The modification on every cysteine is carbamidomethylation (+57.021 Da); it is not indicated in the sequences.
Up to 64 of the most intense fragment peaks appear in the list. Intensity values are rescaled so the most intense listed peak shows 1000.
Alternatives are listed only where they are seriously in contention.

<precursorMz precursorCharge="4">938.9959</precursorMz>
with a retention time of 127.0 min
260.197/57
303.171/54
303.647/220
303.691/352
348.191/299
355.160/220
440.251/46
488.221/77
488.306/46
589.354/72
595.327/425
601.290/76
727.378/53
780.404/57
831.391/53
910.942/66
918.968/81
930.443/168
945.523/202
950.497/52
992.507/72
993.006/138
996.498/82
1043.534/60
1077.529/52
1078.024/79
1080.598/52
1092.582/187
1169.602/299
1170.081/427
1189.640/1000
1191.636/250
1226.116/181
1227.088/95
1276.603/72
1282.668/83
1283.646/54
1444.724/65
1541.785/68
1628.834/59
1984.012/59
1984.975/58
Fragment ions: y2 +IK = 260.197 | y4 +EV = 488.306 | y5 +T = 589.354 | y8 +ENI = 945.523 | y9 +F = 1092.582 | y10 +P = 1189.640 | y10(2+) = 595.327 | b3 +IAY = 348.191 | b14 = 1444.724 | b16 +AL = 1628.834 | b18(2+) +HA = 918.968 | b19 +F = 1984.012 | b19(2+) = 992.507 | b24(2+) = 1226.116 | b25(2+) +L = 1282.668 | y17-NH3(2+) = 950.497 | int PAAD = 355.160 | b19(2+) iso1 = 993.006
Peptide call: IAYLGPSGSFTHNVALHAFPAADLLPFENITEVIK (high)
Mass error: -1.8 ppm
Bond coverage: 12 of 34
Taxon: Streptococcus mutans
Observed mass: 3751.954 Da
Stretches of unproven order: I1-Y3, L4-V14, A15-L16, H17-A18, P20-L24, E28-I30, E32-V33, I34-K35

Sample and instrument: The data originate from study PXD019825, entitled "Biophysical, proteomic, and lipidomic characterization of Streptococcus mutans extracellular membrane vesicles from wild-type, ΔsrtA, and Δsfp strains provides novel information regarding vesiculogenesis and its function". Sampled organism(s): Streptococcus mutans serotype C. Proteins were proteolysed with trypsin. Measured on Q Exactive HF.